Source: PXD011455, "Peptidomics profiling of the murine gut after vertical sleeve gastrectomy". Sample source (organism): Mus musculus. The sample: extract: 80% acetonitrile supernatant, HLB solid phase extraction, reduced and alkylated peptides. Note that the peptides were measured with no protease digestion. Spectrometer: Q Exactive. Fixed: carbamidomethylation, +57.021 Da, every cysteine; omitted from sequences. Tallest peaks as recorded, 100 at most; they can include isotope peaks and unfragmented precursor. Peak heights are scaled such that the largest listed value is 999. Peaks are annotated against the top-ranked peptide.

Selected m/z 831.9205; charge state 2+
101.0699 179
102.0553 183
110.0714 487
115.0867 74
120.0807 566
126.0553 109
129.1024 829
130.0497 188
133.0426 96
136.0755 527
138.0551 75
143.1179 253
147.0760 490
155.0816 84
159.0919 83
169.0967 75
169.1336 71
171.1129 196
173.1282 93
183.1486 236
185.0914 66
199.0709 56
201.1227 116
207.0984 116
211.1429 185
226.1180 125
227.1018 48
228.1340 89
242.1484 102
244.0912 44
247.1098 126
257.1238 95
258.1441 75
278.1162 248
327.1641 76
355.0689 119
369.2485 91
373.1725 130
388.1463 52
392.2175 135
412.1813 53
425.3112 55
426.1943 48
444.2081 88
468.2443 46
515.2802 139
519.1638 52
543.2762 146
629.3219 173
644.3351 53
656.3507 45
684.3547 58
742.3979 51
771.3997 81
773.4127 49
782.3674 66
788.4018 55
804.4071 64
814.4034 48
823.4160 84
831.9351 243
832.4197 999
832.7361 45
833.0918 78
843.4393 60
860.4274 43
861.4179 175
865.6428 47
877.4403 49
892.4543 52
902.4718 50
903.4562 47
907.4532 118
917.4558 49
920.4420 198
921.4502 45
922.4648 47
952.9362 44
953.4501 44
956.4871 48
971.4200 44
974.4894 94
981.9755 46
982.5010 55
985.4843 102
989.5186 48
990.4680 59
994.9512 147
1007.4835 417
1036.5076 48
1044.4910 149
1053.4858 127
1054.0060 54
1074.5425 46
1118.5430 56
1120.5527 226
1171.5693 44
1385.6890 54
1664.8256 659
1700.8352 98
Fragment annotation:
- y1, 147.0760
- y2, 278.1162
- y8, 920.4420
- y9, 1007.4835
- y10, 1120.5527
- b2, 171.1129
- b3, 258.1441
- b4, 373.1725
- b6, 543.2762
- b7, 656.3507
- b12, 1171.5693
- y1-17, 130.0497
- y9-17, 990.4680
- b5-18, 412.1813
- b14-18^2, 684.3547
- a2, 143.1179
- a6, 515.2802
- precursor-17^2, 823.4160
- int. SGNE, 388.1463
- imm Q, 101.0699
- imm E, 102.0553
- y8 iso1, 921.4502
Ranked matches:
- AVSDGLLSGNEKITMQ, very strong, 99%
Mods: none
Precursor mass error: -1.8 ppm
Explained intensity: 26%
Backbone bonds with an ion: 9 of 15
From protein: Keratin, type I cytoskeletal 19 (Krt19, P19001)
Position in protein: 73-88
Organism: Mus musculus
Precursor neutral mass: 1661.826 Da
Residues whose order the peaks leave open: A1-V2, G5-L6, G9-K12, I13-T14